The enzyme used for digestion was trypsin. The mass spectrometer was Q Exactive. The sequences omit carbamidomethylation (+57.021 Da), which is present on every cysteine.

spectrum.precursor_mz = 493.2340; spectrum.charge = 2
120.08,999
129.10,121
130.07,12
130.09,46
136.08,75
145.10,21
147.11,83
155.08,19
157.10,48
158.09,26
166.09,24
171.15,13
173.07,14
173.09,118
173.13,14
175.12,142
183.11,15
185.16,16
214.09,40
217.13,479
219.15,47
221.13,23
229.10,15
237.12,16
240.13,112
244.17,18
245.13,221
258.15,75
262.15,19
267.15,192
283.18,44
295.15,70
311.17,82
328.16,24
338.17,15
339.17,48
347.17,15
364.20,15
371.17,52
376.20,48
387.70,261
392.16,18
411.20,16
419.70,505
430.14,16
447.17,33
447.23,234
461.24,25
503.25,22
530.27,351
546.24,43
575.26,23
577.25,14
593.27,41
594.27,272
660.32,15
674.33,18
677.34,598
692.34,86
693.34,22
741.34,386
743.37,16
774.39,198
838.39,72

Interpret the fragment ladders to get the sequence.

The precursor appears at m/z 493.2340 with charge 2+; its neutral mass is 984.453 Da.

y series | from C-terminus | start H2O + H+ (19.018):
y1 175.12: +156.10 = R
y2 262.15: +87.03 = S
y3 376.20: +114.05 = N
y4 447.23: +71.03 = A
y5 594.27: +147.04 = M(+15.99)
y6 741.34: +147.07 = F
y7 838.39: +97.05 = P
MH+ minus the last y ion: 147.07 = F

We match the spectrum to FPFM[+15.9949]ANSR, calculated mass 984.449 Da.

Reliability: 99%
Peak identities:
m/z 120.08: imm F
m/z 158.09: y1-NH3
m/z 175.12: y1
m/z 217.13: a2
m/z 245.13: b2
m/z 262.15: y2
m/z 339.17: y6-CH4SO++
m/z 364.20: a3
m/z 371.17: y6++
m/z 376.20: y3
m/z 387.70: y7-CH4SO++
m/z 419.70: y7++
m/z 447.23: y4
m/z 461.24: p-CH4SO++
m/z 530.27: y5-CH4SO
m/z 577.25: y5-NH3
m/z 594.27: y5
m/z 660.32: b6-CH4SO
m/z 677.34: y6-CH4SO
m/z 741.34: y6
m/z 774.39: y7-CH4SO
m/z 838.39: y7